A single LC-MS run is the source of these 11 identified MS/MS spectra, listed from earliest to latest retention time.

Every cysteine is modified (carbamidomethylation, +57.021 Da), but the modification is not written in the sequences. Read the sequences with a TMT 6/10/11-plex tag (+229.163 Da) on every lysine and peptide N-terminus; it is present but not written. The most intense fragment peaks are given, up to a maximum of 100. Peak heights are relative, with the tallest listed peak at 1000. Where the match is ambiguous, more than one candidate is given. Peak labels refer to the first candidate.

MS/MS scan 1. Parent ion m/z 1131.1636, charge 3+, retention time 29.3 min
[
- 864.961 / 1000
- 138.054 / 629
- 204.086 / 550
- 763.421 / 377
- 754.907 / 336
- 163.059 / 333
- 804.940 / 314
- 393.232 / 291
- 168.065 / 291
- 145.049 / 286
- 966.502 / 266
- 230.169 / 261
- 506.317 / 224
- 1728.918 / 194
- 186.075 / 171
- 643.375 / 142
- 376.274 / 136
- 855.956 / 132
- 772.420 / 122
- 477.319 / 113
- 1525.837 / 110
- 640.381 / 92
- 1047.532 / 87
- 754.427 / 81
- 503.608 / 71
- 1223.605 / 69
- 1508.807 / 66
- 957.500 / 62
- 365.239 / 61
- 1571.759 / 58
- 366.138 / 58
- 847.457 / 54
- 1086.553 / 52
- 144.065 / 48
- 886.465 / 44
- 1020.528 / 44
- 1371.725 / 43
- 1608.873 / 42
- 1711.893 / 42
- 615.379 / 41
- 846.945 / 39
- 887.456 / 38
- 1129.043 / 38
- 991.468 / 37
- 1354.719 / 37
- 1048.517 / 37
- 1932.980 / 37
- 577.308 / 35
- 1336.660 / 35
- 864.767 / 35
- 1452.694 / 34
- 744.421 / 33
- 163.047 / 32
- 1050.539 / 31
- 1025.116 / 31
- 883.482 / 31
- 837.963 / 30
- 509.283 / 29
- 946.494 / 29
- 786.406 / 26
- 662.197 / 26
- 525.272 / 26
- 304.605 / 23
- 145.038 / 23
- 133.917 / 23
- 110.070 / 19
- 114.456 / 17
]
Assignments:
ion	m/z
Y1++	864.961
HexNAc fragment oxonium	138.054
HexNAc oxonium	204.086
Y0++	763.421
b1	393.232
HexNAc-2H2O oxonium	168.065
Y2++	966.502
whole tag	230.169
b2	506.317
Y1	1728.918
HexNAc-H2O oxonium	186.075
b3	643.375
y1	376.274
b4	772.420
y2	477.319
Y0	1525.837
y3	640.381
Y3++	1047.532
y4	754.427
a1	365.239
HexHexNAc oxonium	366.138
HexNAc fragment oxonium	144.065
b5	886.465
y6	1020.528
a3	615.379
a4	744.421
y5	883.482
Y0+++	509.283
b6++	525.272
imm H	110.070
Potential peptides:
1. YIHEN(+1864.63)YTK at M+1 [90%]
Matched intensity: 68%; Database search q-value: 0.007; Observed mass: 3390.469 Da (M+1 peak)

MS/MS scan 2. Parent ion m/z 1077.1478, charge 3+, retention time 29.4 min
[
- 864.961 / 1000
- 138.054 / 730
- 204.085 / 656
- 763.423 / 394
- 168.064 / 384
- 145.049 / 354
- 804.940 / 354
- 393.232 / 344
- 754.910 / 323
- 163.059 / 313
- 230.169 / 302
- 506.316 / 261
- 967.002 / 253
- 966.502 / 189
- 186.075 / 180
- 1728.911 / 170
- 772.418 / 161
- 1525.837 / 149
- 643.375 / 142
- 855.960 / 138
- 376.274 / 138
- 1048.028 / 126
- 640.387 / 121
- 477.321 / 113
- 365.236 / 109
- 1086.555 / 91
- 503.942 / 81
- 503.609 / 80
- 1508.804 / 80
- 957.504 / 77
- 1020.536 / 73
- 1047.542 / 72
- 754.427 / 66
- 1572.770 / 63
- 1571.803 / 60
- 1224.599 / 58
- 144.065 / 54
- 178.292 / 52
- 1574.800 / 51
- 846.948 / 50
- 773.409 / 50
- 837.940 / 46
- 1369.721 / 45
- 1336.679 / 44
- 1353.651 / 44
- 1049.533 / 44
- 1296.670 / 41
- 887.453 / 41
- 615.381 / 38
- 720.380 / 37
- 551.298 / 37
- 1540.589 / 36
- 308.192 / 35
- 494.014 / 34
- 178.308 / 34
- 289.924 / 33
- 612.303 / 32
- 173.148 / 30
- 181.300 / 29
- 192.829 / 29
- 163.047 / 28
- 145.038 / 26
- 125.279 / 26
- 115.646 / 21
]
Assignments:
ion	m/z
Y1++	864.961
HexNAc fragment oxonium	138.054
HexNAc oxonium	204.085
Y0++	763.423
HexNAc-2H2O oxonium	168.064
b1	393.232
whole tag	230.169
b2	506.316
Y2++ iso1	967.002
Y2++	966.502
HexNAc-H2O oxonium	186.075
Y1	1728.911
b4	772.418
Y0	1525.837
b3	643.375
y1	376.274
y3	640.387
y2	477.321
a1	365.236
y6	1020.536
y4	754.427
HexNAc fragment oxonium	144.065
b6	1049.533
a3	615.381
Potential peptides:
1. YIHEN(+1702.58)YTK at M+1 [90%]
Matched intensity: 65%; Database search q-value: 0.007; Observed mass: 3228.422 Da (M+1 peak)

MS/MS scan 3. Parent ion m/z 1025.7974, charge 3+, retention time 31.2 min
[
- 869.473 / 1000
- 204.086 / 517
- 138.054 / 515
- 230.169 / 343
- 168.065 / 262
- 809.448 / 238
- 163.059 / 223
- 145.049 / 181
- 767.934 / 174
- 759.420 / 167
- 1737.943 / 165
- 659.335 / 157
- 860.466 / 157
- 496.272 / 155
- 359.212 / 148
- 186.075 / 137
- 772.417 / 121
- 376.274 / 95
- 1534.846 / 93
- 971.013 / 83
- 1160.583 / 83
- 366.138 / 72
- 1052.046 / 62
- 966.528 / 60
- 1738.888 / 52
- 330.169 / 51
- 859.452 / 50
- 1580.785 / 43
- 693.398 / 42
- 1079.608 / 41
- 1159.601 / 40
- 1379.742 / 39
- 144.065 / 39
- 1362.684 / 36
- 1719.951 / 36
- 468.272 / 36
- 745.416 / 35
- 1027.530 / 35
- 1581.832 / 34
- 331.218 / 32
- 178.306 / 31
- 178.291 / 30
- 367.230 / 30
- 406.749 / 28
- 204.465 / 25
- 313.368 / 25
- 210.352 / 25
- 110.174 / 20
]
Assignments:
ion	m/z
Y1++	869.473
HexNAc oxonium	204.086
HexNAc fragment oxonium	138.054
whole tag	230.169
HexNAc-2H2O oxonium	168.065
Y0++	767.934
Y1	1737.943
b3	659.335
b2	496.272
b1	359.212
HexNAc-H2O oxonium	186.075
b4	772.417
y1	376.274
Y0	1534.846
Y2++	971.013
HexHexNAc oxonium	366.138
Y3++	1052.046
b3++	330.169
b5	859.452
b8	1159.601
HexNAc fragment oxonium	144.065
a2	468.272
b7-H2O	1027.530
a1	331.218
Potential peptides:
1. EHYLSSVN(+1540.53)K [90%]
Matched intensity: 72%; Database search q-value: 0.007; Observed mass: 3074.370 Da

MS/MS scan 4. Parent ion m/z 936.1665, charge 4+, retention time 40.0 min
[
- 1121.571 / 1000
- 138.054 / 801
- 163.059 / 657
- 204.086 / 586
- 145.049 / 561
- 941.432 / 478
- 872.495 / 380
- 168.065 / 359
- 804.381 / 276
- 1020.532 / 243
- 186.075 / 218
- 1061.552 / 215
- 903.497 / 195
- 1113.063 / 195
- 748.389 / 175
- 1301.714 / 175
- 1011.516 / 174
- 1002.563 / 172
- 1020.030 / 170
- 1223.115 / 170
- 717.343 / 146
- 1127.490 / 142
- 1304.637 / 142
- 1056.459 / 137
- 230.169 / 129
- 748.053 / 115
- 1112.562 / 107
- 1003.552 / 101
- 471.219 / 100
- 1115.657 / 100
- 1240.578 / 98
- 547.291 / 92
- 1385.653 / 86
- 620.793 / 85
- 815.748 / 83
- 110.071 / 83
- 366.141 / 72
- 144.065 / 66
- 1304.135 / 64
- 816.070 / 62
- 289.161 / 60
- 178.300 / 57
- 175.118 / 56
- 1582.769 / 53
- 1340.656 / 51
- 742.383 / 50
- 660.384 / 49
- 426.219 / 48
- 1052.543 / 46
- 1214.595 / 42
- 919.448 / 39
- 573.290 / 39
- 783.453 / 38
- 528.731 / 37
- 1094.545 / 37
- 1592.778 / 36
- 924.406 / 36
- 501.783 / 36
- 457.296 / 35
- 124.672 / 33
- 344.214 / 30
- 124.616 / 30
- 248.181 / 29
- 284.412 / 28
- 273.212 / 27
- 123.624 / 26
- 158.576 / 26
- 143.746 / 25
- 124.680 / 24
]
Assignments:
ion	m/z
Y1++	1121.571
HexNAc fragment oxonium	138.054
HexNAc oxonium	204.086
y8	941.432
HexNAc-2H2O oxonium	168.065
Y0++ iso1	1020.532
HexNAc-H2O oxonium	186.075
Y1+++ iso1	748.389
Y0++	1020.030
Y2++	1223.115
y6	717.343
y10	1127.490
Y3++ iso1	1304.637
y9	1056.459
whole tag	230.169
Y1+++	748.053
y8++	471.219
y11	1240.578
y11++	620.793
Y2+++	815.748
imm H	110.071
HexHexNAc oxonium	366.141
HexNAc fragment oxonium	144.065
Y3++	1304.135
y2	289.161
y1	175.118
y15	1582.769
y3	426.219
y4	573.290
y9++	528.731
y8-NH3	924.406
b2	457.296
b1	344.214
Potential peptides:
1. N(+1702.58)ISGVVLADHSGSFHNR [90%]
Matched intensity: 59%; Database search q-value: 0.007; Observed mass: 3740.637 Da

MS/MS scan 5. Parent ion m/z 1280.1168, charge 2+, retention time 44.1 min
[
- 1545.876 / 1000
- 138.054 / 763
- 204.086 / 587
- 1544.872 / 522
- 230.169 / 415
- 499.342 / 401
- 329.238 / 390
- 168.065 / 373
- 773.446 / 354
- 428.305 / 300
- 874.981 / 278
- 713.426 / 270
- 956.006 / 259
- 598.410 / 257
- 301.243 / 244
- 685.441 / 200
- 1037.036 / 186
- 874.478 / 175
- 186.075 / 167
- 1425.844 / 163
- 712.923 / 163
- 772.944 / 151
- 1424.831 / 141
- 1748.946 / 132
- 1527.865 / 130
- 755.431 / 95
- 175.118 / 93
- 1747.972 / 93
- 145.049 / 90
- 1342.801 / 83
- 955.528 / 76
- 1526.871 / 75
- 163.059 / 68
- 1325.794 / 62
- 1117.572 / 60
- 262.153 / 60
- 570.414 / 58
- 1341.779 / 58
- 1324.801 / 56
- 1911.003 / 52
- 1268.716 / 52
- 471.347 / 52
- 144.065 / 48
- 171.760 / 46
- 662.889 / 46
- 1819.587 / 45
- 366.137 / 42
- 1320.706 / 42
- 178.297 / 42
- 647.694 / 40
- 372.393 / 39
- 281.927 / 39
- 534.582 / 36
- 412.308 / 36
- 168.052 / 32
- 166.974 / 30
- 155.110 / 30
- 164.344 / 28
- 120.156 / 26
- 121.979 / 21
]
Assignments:
ion	m/z
Y1 iso1	1545.876
HexNAc fragment oxonium	138.054
HexNAc oxonium	204.086
Y1	1544.872
whole tag	230.169
b3	499.342
b1	329.238
HexNAc-2H2O oxonium	168.065
Y1++ iso1	773.446
b2	428.305
Y2++ iso1	874.981
b4	598.410
a1	301.243
b5	685.441
Y2++	874.478
HexNAc-H2O oxonium	186.075
Y1++	772.944
y1	175.118
Y2	1747.972
y2	262.153
a4	570.414
a3	471.347
HexNAc fragment oxonium	144.065
HexHexNAc oxonium	366.137
Potential peptides:
1. VVAVSPAN(+1216.42)ISR at M+1 [90%]
Matched intensity: 71%; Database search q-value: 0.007; Observed mass: 2558.219 Da (M+1 peak)

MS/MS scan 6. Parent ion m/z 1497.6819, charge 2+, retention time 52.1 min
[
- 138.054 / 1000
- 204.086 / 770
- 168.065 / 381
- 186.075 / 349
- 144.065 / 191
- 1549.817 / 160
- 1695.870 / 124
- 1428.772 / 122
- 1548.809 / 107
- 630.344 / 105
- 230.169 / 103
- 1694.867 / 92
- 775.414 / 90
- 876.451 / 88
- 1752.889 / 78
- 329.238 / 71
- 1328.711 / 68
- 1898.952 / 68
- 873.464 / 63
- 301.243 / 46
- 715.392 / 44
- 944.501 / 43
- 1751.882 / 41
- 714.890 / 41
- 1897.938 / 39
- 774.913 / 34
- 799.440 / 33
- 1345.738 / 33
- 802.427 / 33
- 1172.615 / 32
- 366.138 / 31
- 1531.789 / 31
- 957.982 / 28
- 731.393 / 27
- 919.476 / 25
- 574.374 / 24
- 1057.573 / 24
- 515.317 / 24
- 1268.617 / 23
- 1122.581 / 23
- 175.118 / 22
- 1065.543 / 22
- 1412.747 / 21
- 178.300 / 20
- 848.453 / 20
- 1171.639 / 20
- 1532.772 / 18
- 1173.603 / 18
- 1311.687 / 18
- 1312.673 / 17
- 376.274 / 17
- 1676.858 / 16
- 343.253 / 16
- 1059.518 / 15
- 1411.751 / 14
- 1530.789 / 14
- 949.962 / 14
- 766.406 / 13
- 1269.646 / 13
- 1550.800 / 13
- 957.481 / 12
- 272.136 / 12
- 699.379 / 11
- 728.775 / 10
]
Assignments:
ion	m/z
HexNAc fragment oxonium	138.054
HexNAc oxonium	204.086
HexNAc-2H2O oxonium	168.065
HexNAc-H2O oxonium	186.075
HexNAc fragment oxonium	144.065
Y1 iso1	1549.817
Y1+Fuc iso1	1695.870
Y1	1548.809
b3	630.344
whole tag	230.169
Y1+Fuc	1694.867
Y1++ iso1	775.414
Y2++	876.451
Y2 iso1	1752.889
b1	329.238
Y2+Fuc iso1	1898.952
b6	873.464
a1	301.243
b7	944.501
Y2	1751.882
Y2+Fuc	1897.938
Y1++	774.913
Y0	1345.738
b5	802.427
HexHexNAc oxonium	366.138
Y3++ iso1	957.982
b4	731.393
b2	515.317
y1	175.118
Y3++	957.481
y2-NH3	272.136
y7-NH3	699.379
Potential peptides:
1. VWDTAAALN(+1647.61)R at M+1 [90%]
Matched intensity: 84%; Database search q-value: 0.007; Observed mass: 2993.349 Da (M+1 peak)

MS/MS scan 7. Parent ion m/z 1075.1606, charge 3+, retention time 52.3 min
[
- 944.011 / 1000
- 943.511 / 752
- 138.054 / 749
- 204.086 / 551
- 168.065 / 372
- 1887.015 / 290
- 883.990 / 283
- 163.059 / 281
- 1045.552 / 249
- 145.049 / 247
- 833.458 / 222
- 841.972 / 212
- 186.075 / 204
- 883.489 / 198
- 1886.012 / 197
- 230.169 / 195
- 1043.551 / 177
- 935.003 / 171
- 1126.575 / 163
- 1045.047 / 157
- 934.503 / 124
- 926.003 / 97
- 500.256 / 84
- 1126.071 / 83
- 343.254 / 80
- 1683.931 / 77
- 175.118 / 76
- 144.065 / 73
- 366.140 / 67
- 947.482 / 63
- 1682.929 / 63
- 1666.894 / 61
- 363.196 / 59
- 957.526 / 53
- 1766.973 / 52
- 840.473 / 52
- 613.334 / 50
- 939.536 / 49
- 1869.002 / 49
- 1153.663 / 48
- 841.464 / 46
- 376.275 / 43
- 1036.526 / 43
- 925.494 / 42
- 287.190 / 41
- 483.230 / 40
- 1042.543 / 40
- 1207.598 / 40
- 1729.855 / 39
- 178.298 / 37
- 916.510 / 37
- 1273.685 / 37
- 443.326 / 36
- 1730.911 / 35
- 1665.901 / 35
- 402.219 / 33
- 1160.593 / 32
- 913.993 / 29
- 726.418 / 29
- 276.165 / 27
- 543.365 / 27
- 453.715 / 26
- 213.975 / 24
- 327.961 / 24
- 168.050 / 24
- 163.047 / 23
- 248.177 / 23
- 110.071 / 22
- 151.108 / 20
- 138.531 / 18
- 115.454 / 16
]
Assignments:
ion	m/z
Y1++ iso1	944.011
Y1++	943.511
HexNAc fragment oxonium	138.054
HexNAc oxonium	204.086
HexNAc-2H2O oxonium	168.065
Y1 iso1	1887.015
Y2++ iso1	1045.552
Y0++	841.972
HexNAc-H2O oxonium	186.075
Y1	1886.012
whole tag	230.169
Y3++ iso1	1126.575
Y2++	1045.047
y4	500.256
Y3++	1126.071
Y0 iso1	1683.931
y1	175.118
HexNAc fragment oxonium	144.065
HexHexNAc oxonium	366.140
Y0	1682.929
y3	363.196
b7	957.526
y7	840.473
y5	613.334
y8	939.536
y10	1153.663
b1	287.190
y4-NH3	483.230
y6	726.418
y2	276.165
imm H	110.071
Potential peptides:
1. GN(+1540.53)ETIVNLIHSTR [90%]
Matched intensity: 67%; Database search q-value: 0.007; Observed mass: 3222.460 Da

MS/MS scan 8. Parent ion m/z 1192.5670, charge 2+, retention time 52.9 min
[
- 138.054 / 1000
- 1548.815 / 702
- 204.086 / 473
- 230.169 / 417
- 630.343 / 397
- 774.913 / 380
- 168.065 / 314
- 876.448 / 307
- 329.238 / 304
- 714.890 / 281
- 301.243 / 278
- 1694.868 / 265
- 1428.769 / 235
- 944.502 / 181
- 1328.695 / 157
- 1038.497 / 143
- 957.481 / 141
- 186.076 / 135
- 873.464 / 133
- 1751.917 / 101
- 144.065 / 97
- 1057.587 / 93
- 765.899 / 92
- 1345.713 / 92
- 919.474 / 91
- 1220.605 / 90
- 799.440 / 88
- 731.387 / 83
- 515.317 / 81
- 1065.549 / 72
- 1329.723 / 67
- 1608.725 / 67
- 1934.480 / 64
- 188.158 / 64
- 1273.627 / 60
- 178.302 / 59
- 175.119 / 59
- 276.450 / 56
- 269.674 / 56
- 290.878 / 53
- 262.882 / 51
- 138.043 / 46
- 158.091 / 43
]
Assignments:
ion	m/z
HexNAc fragment oxonium	138.054
Y1	1548.815
HexNAc oxonium	204.086
whole tag	230.169
b3	630.343
Y1++	774.913
HexNAc-2H2O oxonium	168.065
Y2++	876.448
b1	329.238
a1	301.243
Y1+Fuc	1694.868
b7	944.502
Y4++	1038.497
Y3++	957.481
HexNAc-H2O oxonium	186.076
b6	873.464
HexNAc fragment oxonium	144.065
b8	1057.587
b4	731.387
b2	515.317
y1	175.119
y1-NH3	158.091
Potential peptides:
1. VWDTAAALN(+1038.38)R [90%]
Matched intensity: 76%; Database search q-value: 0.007; Observed mass: 2383.119 Da

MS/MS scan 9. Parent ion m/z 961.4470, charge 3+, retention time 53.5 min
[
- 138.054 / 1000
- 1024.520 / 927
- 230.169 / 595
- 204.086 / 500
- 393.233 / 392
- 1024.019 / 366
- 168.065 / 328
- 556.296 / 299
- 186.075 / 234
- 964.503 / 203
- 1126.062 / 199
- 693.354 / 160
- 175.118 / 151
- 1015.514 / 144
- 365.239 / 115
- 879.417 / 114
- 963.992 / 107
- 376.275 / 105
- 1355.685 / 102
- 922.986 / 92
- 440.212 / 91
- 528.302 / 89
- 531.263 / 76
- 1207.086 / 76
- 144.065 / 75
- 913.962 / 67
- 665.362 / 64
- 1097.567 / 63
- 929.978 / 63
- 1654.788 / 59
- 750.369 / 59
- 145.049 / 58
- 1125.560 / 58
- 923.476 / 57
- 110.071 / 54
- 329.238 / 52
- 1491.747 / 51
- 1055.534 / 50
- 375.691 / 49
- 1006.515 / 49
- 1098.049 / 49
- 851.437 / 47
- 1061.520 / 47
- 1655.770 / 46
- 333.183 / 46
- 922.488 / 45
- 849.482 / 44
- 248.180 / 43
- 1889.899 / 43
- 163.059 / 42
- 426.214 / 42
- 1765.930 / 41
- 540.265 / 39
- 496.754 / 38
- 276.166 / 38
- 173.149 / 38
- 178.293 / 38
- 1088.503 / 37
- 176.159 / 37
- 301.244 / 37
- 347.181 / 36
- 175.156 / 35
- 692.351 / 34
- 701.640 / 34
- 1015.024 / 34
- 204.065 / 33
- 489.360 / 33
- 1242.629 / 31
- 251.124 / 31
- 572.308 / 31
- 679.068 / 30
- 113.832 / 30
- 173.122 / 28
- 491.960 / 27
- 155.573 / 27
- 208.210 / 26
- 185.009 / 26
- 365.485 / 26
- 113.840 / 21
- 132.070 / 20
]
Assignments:
ion	m/z
HexNAc fragment oxonium	138.054
whole tag	230.169
HexNAc oxonium	204.086
b1	393.233
Y1++	1024.019
HexNAc-2H2O oxonium	168.065
b2	556.296
HexNAc-H2O oxonium	186.075
b3	693.354
y1	175.118
a1	365.239
b5	879.417
b9	1355.685
b5++	440.212
a2	528.302
b7-H2O++	531.263
HexNAc fragment oxonium	144.065
a3	665.362
b4	750.369
Y2++	1125.560
imm H	110.071
b4++	375.691
b7-H2O	1061.520
b7++	540.265
b6++	496.754
y2	276.166
b3++	347.181
Potential peptides:
1. YYHGELSYLNVTR plus an N-glycan near 1038 Da; its composition is open [90%]
Observed mass: 2881.319 Da

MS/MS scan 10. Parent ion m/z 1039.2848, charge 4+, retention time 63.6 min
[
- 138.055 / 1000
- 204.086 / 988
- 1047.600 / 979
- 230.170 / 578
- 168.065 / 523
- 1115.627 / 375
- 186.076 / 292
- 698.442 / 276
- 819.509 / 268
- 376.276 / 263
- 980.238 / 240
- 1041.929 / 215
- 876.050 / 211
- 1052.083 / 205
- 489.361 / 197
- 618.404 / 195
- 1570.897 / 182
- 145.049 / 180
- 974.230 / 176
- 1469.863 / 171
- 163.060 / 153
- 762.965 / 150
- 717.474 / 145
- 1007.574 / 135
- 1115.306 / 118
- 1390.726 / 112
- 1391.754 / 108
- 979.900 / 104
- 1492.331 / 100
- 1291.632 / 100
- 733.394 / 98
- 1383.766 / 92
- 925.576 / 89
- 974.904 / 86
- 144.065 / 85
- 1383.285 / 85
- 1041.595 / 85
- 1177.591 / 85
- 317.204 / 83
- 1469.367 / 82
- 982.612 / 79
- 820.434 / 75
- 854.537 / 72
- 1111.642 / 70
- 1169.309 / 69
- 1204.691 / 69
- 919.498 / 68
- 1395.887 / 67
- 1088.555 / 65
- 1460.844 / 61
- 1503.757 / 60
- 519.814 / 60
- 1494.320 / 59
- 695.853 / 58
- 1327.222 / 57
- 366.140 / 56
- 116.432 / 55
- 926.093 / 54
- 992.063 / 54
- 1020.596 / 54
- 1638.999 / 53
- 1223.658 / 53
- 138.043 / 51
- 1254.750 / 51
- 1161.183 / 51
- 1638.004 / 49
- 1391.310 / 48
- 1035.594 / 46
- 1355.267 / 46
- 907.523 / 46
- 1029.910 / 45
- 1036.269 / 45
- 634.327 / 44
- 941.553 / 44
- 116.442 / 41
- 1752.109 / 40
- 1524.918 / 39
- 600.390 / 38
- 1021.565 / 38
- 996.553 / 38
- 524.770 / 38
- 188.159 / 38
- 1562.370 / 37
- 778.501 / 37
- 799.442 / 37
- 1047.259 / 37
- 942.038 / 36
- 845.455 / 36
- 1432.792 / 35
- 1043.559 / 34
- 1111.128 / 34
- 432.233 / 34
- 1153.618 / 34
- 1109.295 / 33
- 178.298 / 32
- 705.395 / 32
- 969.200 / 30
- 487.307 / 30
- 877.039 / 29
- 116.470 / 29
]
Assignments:
ion	m/z
HexNAc fragment oxonium	138.055
HexNAc oxonium	204.086
Y1+++	1047.600
whole tag	230.170
HexNAc-2H2O oxonium	168.065
HexNAc-H2O oxonium	186.076
y8++	698.442
y10++	819.509
y1	376.276
Y0+++ iso1	980.238
y11++	876.050
y2	489.361
y3	618.404
Y1++	1570.897
Y0++ iso1	1469.863
y9++	762.965
y4	717.474
Y2+++	1115.306
Y0+++	979.900
y12++	925.576
HexNAc fragment oxonium	144.065
b1	317.204
Y0++	1469.367
y13++	982.612
y5	854.537
y15++	1111.642
Y3+++	1169.309
y17++	1204.691
y8	1395.887
b8	1088.555
y7++	519.814
HexHexNAc oxonium	366.140
y7-H2O	1020.596
y10 iso1	1638.999
y16++	1161.183
y10	1638.004
y6	941.553
y9	1524.918
y3-H2O	600.390
b13-NH3++	942.038
b6	845.455
b16++	1111.128
EK internal	487.307
Potential peptides:
1. SN(+1216.42)VSVEENVILEKPSHVELK [90%]
Matched intensity: 67%; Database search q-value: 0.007; Observed mass: 4153.110 Da

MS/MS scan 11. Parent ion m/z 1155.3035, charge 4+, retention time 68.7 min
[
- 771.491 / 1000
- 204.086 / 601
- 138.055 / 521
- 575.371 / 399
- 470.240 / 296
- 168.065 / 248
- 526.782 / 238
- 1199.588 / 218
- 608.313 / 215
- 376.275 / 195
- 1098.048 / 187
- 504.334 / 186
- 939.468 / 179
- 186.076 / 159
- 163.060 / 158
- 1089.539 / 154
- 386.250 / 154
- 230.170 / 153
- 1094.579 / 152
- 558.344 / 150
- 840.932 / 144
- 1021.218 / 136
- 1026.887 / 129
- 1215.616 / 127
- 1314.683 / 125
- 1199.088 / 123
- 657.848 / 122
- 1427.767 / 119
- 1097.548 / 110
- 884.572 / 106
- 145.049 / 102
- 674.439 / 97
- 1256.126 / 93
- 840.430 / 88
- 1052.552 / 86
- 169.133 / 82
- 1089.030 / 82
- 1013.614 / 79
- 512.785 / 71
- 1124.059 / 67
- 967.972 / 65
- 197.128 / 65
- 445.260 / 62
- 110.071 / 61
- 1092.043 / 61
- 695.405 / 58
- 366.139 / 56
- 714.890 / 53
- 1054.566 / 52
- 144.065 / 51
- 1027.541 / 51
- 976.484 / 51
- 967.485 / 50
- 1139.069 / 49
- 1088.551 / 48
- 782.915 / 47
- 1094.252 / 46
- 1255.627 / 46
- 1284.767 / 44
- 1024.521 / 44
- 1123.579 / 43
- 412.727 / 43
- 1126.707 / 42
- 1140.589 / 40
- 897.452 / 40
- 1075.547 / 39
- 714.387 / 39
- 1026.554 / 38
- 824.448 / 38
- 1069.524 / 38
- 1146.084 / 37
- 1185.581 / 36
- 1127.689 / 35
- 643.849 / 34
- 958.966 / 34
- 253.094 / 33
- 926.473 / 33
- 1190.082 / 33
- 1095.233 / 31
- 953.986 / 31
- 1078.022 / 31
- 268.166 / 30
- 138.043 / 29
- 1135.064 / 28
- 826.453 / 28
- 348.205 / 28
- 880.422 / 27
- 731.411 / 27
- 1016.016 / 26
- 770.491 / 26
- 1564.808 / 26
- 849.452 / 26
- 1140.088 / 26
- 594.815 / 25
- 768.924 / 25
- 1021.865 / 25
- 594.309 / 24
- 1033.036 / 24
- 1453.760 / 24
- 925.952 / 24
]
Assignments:
ion	m/z
y5	771.491
HexNAc oxonium	204.086
HexNAc fragment oxonium	138.055
y3	575.371
b7++	470.240
HexNAc-2H2O oxonium	168.065
b8++	526.782
b9++	608.313
y1	376.275
b18++ iso1	1098.048
y2	504.334
b7	939.468
HexNAc-H2O oxonium	186.076
b18-NH3++ iso1	1089.539
y5++	386.250
whole tag	230.170
Y1+++ iso1	1094.579
b4	558.344
b13++ iso1	840.932
Y0+++ iso1	1026.887
b9	1215.616
b10	1314.683
b10++	657.848
b11	1427.767
b18++	1097.548
y6	884.572
y4	674.439
b13++	840.430
b8	1052.552
PV-CO internal	169.133
b18-NH3++	1089.030
y7	1013.614
b16-NH3++	967.972
PV internal	197.128
b3	445.260
imm H	110.071
b5	695.405
HexHexNAc oxonium	366.139
b11++ iso1	714.890
HexNAc fragment oxonium	144.065
b16++	976.484
b16-H2O++	967.485
b18-H2O++	1088.551
b12++	782.915
Y1+++	1094.252
y10	1284.767
b17-NH3++	1024.521
b6++	412.727
y8	1126.707
b14++	897.452
b11++	714.387
Y0+++	1026.554
b6	824.448
HD internal	253.094
PVA internal	268.166
b5++	348.205
b12	1564.808
b17++	1033.036
b15++	925.952
Potential peptides:
1. GSALHEDIYVLHDN(+1540.53)GTLEIPVAQK [90%]
Matched intensity: 79%; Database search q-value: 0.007; Observed mass: 4617.185 Da

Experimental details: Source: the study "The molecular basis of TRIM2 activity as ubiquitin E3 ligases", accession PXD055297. Species in the dataset: Homo sapiens and Mus musculus. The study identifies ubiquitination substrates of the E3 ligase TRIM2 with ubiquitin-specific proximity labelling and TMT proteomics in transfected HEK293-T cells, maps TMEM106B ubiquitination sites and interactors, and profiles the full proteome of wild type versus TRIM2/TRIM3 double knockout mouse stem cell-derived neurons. Lysis, reduction/alkylation, SP3 trypsin digestion, TMT isobaric labelling, pooling, offline high pH reversed-phase fractionation; nanoLC C18 with DDA on Orbitrap Fusion Lumos, positive mode. Experimental condition: method: TMT isobaric labelling, high pH reversed-phase fractionation, nanoLC-MS/MS DDA; fraction: fraction 11. Digest: trypsin. Fragmented by HCD.